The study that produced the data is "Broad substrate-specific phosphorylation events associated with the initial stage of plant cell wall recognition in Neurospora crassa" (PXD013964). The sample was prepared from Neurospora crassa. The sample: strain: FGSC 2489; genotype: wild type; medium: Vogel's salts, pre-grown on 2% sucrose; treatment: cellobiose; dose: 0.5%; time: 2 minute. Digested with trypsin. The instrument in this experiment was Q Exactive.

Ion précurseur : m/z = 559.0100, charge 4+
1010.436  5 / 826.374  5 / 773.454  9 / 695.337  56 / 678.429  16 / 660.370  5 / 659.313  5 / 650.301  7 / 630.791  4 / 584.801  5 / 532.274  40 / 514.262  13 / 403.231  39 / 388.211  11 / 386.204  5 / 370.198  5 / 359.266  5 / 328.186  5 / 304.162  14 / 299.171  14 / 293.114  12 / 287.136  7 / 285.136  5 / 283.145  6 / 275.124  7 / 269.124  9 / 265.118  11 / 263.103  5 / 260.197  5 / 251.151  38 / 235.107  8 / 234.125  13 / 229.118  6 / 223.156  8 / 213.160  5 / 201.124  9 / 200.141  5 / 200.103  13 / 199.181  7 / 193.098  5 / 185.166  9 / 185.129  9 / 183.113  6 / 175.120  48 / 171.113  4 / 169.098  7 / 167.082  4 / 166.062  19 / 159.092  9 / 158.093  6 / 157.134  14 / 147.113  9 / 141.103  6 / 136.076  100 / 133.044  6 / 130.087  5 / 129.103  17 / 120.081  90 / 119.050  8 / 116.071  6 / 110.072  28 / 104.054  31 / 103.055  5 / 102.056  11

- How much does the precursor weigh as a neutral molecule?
  First m/z − 1.00728, then × 4: 2232.011 Da.

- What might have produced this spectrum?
  IHHFDKGYFDFMYEVER (confident)

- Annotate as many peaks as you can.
  102.056 = imm. E, 104.054 = imm. M, 110.072 = imm. H, 120.081 = imm. F, 136.076 = imm. Y, 158.093 = y1-NH3, 175.120 = y1, 201.124 = int(EV-CO), 223.156 = a2, 229.118 = int(EV), 235.107 = int(FD-CO), 251.151 = b2, 263.103 = int(FD), 265.118 = int(YE-CO), 275.124 = int(HH), 285.136 = int(HF), 287.136 = y2-NH3, 293.114 = int(YE), 304.162 = y2, 370.198 = b3-H2O, 386.204 = y3-NH3, 388.211 = b3, 403.231 = y3, 514.262 = y4-H2O, 532.274 = y4, 630.791 = b10(2+), 650.301 = b5, 695.337 = y5, 826.374 = y6

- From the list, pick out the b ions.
  b2, b3, b5 and b10.